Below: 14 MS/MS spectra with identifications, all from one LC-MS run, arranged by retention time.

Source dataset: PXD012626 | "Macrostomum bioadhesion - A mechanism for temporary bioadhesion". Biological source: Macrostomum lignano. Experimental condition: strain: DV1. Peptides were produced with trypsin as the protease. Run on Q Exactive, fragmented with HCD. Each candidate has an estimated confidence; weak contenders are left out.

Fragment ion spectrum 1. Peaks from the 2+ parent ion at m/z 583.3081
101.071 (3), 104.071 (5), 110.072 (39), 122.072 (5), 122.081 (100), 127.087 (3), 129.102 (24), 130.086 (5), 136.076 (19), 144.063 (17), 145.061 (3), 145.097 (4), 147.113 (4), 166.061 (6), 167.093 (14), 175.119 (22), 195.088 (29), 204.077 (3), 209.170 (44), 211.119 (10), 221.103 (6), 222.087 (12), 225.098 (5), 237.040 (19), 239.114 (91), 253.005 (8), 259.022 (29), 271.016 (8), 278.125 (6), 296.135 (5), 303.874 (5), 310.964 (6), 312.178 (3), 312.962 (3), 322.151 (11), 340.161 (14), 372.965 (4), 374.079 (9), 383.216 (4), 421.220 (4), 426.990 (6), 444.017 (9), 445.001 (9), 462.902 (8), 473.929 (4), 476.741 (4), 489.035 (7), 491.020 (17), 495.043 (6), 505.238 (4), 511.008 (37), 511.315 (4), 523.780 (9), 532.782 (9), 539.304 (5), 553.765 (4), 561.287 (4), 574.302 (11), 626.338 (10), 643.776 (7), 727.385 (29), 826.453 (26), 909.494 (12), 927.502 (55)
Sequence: THTVTSGVAHR [secure]
Assigned peaks: 175.119 is y1, 312.178 is y2, 383.216 is y3, 539.304 is y5, 626.338 is y6, 727.385 is y7, 826.453 is y8, 927.502 is y9, 532.782 is y10^2, 239.114 is b2, 340.161 is b3, 909.494 is y9-H2O, 523.780 is y10-H2O^2, 221.103 is b2-H2O, 322.151 is b3-H2O, 421.220 is b4-H2O, 211.119 is a2, 574.302 is precursor-H2O^2, 145.061 is int. SG, 110.072 is imm(H)

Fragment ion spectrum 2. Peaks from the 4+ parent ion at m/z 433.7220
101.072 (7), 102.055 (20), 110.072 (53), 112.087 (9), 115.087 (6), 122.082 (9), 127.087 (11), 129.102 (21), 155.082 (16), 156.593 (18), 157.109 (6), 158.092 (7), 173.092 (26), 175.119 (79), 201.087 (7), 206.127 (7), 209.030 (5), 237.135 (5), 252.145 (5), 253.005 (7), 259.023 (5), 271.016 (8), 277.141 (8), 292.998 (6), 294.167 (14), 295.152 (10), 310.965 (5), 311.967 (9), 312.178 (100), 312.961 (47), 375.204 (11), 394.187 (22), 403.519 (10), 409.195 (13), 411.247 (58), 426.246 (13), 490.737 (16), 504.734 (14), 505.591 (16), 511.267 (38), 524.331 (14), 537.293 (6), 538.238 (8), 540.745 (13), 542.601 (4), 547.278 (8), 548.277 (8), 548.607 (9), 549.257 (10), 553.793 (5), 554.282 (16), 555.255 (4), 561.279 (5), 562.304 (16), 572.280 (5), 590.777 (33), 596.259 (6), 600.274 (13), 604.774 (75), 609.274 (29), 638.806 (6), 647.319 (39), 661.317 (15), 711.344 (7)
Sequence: AEHRDEREGQLVHR [secure]
Assigned peaks: 175.119 is y1, 312.178 is y2, 156.593 is y2^2, 411.247 is y3, 206.127 is y3^2, 524.331 is y4, 562.304 is y9^2, 375.204 is y9^3, 511.267 is y12^3, 554.282 is y13^3, 201.087 is b2, 609.274 is b5, 540.745 is b9^2, 604.774 is b10^2, 403.519 is b10^3, 661.317 is b11^2, 157.109 is y1-H2O, 158.092 is y1-NH3, 294.167 is y2-H2O, 295.152 is y2-NH3, 553.793 is y9-NH3^2, 596.259 is b10-NH3^2, 173.092 is a2, 237.135 is int. VH, 409.195 is int. HRD, 538.238 is int. EHRD, 101.072 is imm(Q), 102.055 is imm(E), 110.072 is imm(H), 112.087 is imm(R-NH3)

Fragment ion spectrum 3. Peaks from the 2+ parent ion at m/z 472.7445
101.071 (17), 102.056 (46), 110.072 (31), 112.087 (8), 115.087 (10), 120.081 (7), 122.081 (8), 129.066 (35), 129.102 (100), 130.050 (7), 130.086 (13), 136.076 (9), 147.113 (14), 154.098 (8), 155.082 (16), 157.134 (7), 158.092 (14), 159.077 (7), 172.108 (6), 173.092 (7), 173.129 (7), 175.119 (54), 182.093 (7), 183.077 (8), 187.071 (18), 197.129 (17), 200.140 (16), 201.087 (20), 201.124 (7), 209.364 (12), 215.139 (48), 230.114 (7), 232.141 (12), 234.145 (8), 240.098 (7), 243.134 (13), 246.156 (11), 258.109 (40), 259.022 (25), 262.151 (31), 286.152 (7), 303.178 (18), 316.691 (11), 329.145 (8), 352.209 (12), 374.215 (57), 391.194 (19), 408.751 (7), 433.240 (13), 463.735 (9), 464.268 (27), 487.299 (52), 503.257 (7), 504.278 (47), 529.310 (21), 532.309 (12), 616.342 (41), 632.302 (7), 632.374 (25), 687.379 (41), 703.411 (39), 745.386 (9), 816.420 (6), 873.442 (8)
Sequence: AGEAEIAAGR [secure]
Assigned peaks: 175.119 is y1, 232.141 is y2, 303.178 is y3, 374.215 is y4, 487.299 is y5, 616.342 is y6, 687.379 is y7, 816.420 is y8, 873.442 is y9, 129.066 is b2, 258.109 is b3, 329.145 is b4, 158.092 is y1-NH3, 286.152 is y3-NH3, 240.098 is b3-H2O, 101.071 is a2, 230.114 is a3, 463.735 is precursor-H2O^2, 102.056 is imm(E), 112.087 is imm(R-NH3)
Probably co-isolated: ELAKLESR [z=2] - 243.134 is b2, 262.151 is y2, 391.194 is y3, 504.278 is y4, 632.374 is y5, 703.411 is y6

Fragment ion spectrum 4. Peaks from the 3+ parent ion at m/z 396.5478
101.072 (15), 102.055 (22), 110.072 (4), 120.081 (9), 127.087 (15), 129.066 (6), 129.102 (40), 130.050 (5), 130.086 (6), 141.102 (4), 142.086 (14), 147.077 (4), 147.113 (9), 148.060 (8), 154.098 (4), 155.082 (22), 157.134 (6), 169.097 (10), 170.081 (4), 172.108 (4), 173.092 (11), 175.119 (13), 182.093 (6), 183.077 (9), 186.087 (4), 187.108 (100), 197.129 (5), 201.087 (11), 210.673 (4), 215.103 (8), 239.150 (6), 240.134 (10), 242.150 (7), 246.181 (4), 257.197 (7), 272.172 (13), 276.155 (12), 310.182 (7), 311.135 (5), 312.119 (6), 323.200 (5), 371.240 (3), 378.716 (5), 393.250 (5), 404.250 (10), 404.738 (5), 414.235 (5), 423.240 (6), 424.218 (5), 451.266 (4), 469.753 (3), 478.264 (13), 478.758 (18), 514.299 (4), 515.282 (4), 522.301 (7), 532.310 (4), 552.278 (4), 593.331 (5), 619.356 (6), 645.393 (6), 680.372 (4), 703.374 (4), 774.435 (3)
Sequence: DVQAELQKKE [secure]
Assigned peaks: 148.060 is y1, 276.155 is y2, 404.250 is y3, 532.310 is y4, 645.393 is y5, 323.200 is y5^2, 774.435 is y6, 423.240 is y7^2, 215.103 is b2, 130.050 is y1-H2O, 514.299 is y4-H2O, 515.282 is y4-NH3, 378.716 is y6-H2O^2, 414.235 is y7-H2O^2, 478.264 is y8-H2O^2, 478.758 is y8-NH3^2, 187.108 is a2, 101.072 is imm(Q), 102.055 is imm(E)

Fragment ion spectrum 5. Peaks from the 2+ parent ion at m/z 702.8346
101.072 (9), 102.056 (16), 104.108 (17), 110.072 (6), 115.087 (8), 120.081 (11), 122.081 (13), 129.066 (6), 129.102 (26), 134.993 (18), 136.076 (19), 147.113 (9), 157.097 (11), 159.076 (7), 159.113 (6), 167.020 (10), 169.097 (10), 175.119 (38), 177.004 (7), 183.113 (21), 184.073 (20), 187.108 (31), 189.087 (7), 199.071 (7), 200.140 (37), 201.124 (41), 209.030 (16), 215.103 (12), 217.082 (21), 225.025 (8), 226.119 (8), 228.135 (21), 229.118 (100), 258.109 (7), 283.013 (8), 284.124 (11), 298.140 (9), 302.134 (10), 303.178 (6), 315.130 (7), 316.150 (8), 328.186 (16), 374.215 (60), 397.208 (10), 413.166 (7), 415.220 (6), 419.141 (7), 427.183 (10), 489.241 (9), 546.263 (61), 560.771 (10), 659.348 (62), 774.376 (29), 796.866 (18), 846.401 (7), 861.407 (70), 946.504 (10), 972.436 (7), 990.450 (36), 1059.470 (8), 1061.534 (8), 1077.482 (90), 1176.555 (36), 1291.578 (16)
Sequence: IDVSESDIGDAQR [secure]
Assigned peaks: 175.119 is y1, 303.178 is y2, 374.215 is y3, 489.241 is y4, 546.263 is y5, 659.348 is y6, 774.376 is y7, 861.407 is y8, 990.450 is y9, 1077.482 is y10, 1176.555 is y11, 1291.578 is y12, 229.118 is b2, 328.186 is b3, 415.220 is b4, 972.436 is y9-H2O, 1059.470 is y10-H2O, 397.208 is b4-H2O, 201.124 is a2, 159.113 is int. VS-CO, 169.097 is int. VS-H2O, 187.108 is int. VS, 189.087 is int. SE-CO, 199.071 is int. SE-H2O, 215.103 is int. DV, 217.082 is int. SE, 284.124 is int. DVS-H2O, 298.140 is int. VSE-H2O, 302.134 is int. DVS, 315.130 is int. DAQ, 316.150 is int. VSE, 419.141 is int. SESD, 101.072 is imm(Q), 102.056 is imm(E)

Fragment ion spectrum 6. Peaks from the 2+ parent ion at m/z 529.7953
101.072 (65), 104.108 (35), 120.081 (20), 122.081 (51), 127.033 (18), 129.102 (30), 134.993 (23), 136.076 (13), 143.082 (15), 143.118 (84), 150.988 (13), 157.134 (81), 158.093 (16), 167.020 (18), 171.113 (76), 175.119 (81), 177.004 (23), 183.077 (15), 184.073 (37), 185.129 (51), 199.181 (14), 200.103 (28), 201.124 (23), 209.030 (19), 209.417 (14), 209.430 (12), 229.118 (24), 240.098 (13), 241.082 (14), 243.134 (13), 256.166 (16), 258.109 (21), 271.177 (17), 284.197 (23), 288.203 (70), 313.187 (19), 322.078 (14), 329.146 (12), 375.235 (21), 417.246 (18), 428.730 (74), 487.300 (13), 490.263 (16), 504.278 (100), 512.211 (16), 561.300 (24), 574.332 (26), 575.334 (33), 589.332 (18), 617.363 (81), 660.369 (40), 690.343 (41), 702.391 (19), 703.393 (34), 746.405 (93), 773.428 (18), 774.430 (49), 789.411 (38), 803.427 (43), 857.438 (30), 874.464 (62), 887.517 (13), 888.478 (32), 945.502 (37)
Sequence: LAQEISELR [secure]
Assigned peaks: 175.119 is y1, 288.203 is y2, 417.246 is y3, 504.278 is y4, 617.363 is y5, 746.405 is y6, 874.464 is y7, 945.502 is y8, 185.129 is b2, 313.187 is b3, 158.093 is y1-NH3, 271.177 is y2-NH3, 857.438 is y7-NH3, 428.730 is y7-H2O^2, 157.134 is a2, 329.146 is int. AQE, 101.072 is imm(Q)
Probably co-isolated: GLLAQSGAIAR [z=2] - 171.113 is b2, 284.197 is b3, 487.300 is y5, 574.332 is y6, 702.391 is y7, 773.428 is y8

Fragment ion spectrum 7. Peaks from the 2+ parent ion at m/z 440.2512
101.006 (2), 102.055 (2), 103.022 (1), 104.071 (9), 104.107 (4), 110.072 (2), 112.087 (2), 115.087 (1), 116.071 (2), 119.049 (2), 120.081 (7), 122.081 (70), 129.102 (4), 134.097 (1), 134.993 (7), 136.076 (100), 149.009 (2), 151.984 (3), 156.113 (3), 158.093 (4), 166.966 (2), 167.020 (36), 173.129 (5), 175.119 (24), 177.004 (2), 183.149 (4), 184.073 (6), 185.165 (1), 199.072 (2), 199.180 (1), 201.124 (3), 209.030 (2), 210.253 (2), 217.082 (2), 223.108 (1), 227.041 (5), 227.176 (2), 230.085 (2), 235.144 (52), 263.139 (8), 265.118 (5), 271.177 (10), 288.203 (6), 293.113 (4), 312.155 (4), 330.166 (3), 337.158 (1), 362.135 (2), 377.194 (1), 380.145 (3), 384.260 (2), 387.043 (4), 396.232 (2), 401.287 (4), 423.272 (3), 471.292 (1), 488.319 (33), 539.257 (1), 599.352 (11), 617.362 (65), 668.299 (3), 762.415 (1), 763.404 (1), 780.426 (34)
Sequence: VYESILR [secure]
Assigned peaks: 175.119 is y1, 288.203 is y2, 401.287 is y3, 488.319 is y4, 617.362 is y5, 780.426 is y6, 263.139 is b2, 158.093 is y1-NH3, 271.177 is y2-NH3, 384.260 is y3-NH3, 471.292 is y4-NH3, 599.352 is y5-H2O, 762.415 is y6-H2O, 763.404 is y6-NH3, 235.144 is a2, 173.129 is int. SI-CO, 199.072 is int. ES-H2O, 199.180 is int. IL-CO, 201.124 is int. SI, 217.082 is int. ES, 227.176 is int. IL, 265.118 is int. YE-CO, 293.113 is int. YE, 312.155 is int. ESI-H2O, 330.166 is int. ESI, 362.135 is int. YES-H2O, 380.145 is int. YES, 102.055 is imm(E), 112.087 is imm(R-NH3), 136.076 is imm(Y)

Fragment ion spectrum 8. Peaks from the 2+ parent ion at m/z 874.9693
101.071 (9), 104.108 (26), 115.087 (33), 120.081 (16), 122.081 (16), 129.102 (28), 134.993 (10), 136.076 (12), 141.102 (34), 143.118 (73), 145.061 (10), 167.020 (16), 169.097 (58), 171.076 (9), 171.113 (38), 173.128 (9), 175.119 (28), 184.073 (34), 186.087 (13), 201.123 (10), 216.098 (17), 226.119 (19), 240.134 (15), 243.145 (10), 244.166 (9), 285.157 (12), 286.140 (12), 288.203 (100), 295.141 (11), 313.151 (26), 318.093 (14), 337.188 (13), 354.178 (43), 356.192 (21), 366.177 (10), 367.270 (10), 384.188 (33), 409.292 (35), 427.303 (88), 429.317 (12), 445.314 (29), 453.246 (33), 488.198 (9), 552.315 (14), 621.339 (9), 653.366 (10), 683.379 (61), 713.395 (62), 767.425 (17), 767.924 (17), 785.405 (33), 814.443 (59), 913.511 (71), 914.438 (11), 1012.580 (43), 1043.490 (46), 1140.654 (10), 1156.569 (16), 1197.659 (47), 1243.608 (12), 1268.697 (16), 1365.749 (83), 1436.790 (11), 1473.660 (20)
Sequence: SGAPAPAGQVVTPVNDIR [secure]
Assigned peaks: 175.119 is y1, 288.203 is y2, 713.395 is y6, 814.443 is y7, 913.511 is y8, 1012.580 is y9, 1197.659 is y11, 1268.697 is y12, 1365.749 is y13, 683.379 is y13^2, 1436.790 is y14, 767.425 is y15^2, 145.061 is b2, 216.098 is b3, 313.151 is b4, 384.188 is b5, 295.141 is b4-H2O, 366.177 is b5-H2O, 285.157 is a4, 356.192 is a5, 141.102 is int. AP-CO, 169.097 is int. AP, 173.128 is int. VT-CO, 186.087 is int. GQ, 201.123 is int. VT, 226.119 is int. GAP, 240.134 is int. APA, 337.188 is int. APAP, 354.178 is int. PAGQ, 453.246 is int. PAGQV, 552.315 is int. PAGQVV, 101.071 is imm(Q), 767.924 is y15^2 13C

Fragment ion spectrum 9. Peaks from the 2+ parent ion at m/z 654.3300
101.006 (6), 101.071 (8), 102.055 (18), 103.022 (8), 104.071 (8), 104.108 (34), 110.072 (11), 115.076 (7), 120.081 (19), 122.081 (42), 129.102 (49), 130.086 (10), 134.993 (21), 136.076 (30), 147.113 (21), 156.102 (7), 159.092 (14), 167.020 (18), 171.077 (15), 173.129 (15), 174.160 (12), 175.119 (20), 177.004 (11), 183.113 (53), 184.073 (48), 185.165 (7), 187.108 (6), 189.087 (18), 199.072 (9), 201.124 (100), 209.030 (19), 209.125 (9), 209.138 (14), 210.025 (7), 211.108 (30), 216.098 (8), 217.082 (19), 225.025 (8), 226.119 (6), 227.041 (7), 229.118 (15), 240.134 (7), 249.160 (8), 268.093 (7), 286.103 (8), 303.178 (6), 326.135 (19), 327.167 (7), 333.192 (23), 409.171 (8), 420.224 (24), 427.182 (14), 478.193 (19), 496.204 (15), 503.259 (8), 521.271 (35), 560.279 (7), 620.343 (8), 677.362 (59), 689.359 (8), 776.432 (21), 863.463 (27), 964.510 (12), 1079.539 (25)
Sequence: EVDTSVGVTSWK [secure]
Assigned peaks: 147.113 is y1, 333.192 is y2, 420.224 is y3, 521.271 is y4, 620.343 is y5, 677.362 is y6, 776.432 is y7, 863.463 is y8, 964.510 is y9, 1079.539 is y10, 229.118 is b2, 129.102 is y1-H2O, 130.086 is y1-NH3, 503.259 is y4-H2O, 211.108 is b2-H2O, 326.135 is b3-H2O, 427.182 is b4-H2O, 102.055 is a1, 201.124 is a2, 171.077 is int. TS-H2O, 187.108 is int. SV, 189.087 is int. TS, 199.072 is int. DT-H2O, 217.082 is int. DT, 159.092 is imm(W)

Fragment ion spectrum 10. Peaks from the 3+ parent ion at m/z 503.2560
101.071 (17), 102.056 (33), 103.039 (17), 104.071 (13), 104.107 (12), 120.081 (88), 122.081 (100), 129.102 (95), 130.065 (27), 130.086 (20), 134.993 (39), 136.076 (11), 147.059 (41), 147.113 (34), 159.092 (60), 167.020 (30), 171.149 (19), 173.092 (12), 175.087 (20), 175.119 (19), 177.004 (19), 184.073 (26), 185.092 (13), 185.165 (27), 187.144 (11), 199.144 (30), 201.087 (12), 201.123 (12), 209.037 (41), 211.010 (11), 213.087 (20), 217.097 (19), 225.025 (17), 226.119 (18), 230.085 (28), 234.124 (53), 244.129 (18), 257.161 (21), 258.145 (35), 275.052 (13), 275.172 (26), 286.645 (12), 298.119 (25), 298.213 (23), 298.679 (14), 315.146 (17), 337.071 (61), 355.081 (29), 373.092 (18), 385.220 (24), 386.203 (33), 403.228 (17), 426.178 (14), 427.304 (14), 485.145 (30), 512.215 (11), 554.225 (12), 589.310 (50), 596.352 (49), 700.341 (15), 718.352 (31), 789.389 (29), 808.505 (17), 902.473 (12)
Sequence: NFDKTLAEWQQK [secure]
Assigned peaks: 147.113 is y1, 275.172 is y2, 403.228 is y3, 589.310 is y4, 718.352 is y5, 789.389 is y6, 902.473 is y7, 129.102 is y1-H2O, 130.086 is y1-NH3, 257.161 is y2-H2O, 258.145 is y2-NH3, 385.220 is y3-H2O, 386.203 is y3-NH3, 286.645 is y4-NH3^2, 700.341 is y5-H2O, 234.124 is a2, 101.071 is imm(Q), 102.056 is imm(E), 120.081 is imm(F), 159.092 is imm(W)

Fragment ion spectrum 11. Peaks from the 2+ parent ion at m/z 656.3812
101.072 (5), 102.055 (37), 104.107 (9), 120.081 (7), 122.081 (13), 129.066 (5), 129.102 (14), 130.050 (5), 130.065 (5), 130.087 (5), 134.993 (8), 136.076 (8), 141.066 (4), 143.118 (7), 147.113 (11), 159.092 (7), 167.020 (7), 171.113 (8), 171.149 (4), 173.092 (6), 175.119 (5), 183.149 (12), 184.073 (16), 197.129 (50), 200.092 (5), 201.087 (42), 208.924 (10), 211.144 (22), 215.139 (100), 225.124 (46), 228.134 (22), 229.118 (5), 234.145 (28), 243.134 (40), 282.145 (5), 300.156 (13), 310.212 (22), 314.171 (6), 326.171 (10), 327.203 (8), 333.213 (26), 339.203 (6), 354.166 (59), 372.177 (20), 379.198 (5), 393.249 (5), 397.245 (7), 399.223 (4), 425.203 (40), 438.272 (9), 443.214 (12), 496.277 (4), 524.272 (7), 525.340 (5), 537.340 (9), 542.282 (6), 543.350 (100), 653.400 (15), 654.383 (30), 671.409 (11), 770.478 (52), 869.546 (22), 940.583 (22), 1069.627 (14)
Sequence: ELEAVVQPIVSK [secure]
Assigned peaks: 147.113 is y1, 234.145 is y2, 333.213 is y3, 543.350 is y5, 671.409 is y6, 770.478 is y7, 869.546 is y8, 940.583 is y9, 1069.627 is y10, 243.134 is b2, 372.177 is b3, 443.214 is b4, 542.282 is b5, 129.102 is y1-H2O, 130.087 is y1-NH3, 525.340 is y5-H2O, 653.400 is y6-H2O, 654.383 is y6-NH3, 327.203 is y6-H2O^2, 225.124 is b2-H2O, 354.166 is b3-H2O, 425.203 is b4-H2O, 524.272 is b5-H2O, 102.055 is a1, 215.139 is a2, 143.118 is int. AV-CO, 171.113 is int. AV, 173.092 is int. EA-CO, 183.149 is int. PI-CO, 201.087 is int. EA, 211.144 is int. PI, 228.134 is int. VQ, 282.145 is int. EAV-H2O, 300.156 is int. EAV, 310.212 is int. PIV, 314.171 is int. LEA, 339.203 is int. QPI, 397.245 is int. PIVS, 399.223 is int. EAVV, 438.272 is int. VQPI, 101.072 is imm(Q)

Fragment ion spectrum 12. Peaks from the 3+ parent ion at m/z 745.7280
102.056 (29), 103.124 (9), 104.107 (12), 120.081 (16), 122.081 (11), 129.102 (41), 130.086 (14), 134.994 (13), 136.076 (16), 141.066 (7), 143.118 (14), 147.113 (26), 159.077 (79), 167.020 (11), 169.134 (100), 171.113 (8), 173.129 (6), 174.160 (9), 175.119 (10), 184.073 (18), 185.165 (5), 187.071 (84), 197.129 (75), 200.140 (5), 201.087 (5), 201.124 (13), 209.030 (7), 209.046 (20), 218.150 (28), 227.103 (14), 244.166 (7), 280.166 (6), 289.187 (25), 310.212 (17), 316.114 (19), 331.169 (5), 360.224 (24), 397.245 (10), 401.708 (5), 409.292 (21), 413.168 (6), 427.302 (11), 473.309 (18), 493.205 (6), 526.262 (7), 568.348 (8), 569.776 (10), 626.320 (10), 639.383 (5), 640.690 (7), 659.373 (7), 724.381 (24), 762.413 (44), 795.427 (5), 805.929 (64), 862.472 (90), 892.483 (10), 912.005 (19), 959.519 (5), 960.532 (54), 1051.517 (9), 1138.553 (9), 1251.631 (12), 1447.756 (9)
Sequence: DAEPVLSPVRPDAASAADIAAAK [secure]
Assigned peaks: 147.113 is y1, 218.150 is y2, 289.187 is y3, 360.224 is y4, 473.309 is y5, 659.373 is y7, 959.519 is y11, 762.413 is y16^2, 805.929 is y17^2, 862.472 is y18^2, 912.005 is y19^2, 960.532 is y20^2, 640.690 is y20^3, 187.071 is b2, 316.114 is b3, 413.168 is b4, 129.102 is y1-H2O, 130.086 is y1-NH3, 200.140 is y2-H2O, 201.124 is y2-NH3, 159.077 is a2, 169.134 is int. PV-CO, 197.129 is int. PV, 201.087 is int. AE, 227.103 is int. EP, 310.212 is int. PVL, 397.245 is int. PVLS, 102.056 is imm(E)

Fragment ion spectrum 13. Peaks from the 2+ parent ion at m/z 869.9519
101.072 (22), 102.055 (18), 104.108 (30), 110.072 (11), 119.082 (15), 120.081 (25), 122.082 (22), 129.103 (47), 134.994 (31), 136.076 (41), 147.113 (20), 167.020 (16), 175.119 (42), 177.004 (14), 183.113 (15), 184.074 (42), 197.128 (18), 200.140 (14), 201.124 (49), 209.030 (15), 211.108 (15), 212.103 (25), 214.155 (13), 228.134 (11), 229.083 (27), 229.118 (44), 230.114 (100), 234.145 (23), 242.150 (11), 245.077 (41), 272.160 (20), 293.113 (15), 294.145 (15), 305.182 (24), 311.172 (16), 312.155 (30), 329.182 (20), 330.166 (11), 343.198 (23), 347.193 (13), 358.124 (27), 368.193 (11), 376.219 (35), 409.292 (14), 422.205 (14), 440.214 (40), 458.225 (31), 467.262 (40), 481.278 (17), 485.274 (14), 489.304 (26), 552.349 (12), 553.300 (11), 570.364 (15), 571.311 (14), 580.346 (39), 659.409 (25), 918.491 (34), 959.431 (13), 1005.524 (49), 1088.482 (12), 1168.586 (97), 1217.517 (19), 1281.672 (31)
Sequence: EVTQIYSGSDGLLAASK [secure]
Assigned peaks: 147.113 is y1, 234.145 is y2, 305.182 is y3, 376.219 is y4, 489.304 is y5, 659.409 is y7, 918.491 is y10, 1005.524 is y11, 1168.586 is y12, 1281.672 is y13, 229.118 is b2, 330.166 is b3, 458.225 is b4, 571.311 is b5, 129.103 is y1-H2O, 211.108 is b2-H2O, 312.155 is b3-H2O, 440.214 is b4-H2O, 553.300 is b5-H2O, 102.055 is a1, 201.124 is a2, 212.103 is int. TQ-H2O, 214.155 is int. QI-CO, 230.114 is int. TQ, 242.150 is int. QI, 311.172 is int. VTQ-H2O, 329.182 is int. VTQ, 343.198 is int. TQI, 101.072 is imm(Q), 136.076 is imm(Y)

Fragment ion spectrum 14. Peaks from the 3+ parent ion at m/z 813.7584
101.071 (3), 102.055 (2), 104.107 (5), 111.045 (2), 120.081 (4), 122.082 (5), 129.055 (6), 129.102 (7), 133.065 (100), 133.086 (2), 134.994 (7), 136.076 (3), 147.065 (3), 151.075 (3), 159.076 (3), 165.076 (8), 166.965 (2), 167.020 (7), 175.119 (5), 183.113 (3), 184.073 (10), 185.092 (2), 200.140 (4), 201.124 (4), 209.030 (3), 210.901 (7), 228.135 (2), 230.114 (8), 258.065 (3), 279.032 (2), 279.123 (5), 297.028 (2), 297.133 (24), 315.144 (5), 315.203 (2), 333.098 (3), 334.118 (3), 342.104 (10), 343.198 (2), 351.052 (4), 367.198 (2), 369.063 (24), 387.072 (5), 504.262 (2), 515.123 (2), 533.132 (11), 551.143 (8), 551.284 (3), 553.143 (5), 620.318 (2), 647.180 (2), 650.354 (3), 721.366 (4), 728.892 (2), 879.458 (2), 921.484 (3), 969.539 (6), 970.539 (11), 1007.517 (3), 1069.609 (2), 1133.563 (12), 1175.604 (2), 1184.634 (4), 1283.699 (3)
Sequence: VPAGPEVTQQVSIPDSLTGSIMGR [probable]
Assigned peaks: 175.119 is y1, 620.318 is y6, 721.366 is y7, 921.484 is y9, 1133.563 is y11, 551.284 is b6, 650.354 is b7, 879.458 is b9, 1007.517 is b10, 1175.604 is b12-H2O, 101.071 is imm(Q), 102.055 is imm(E)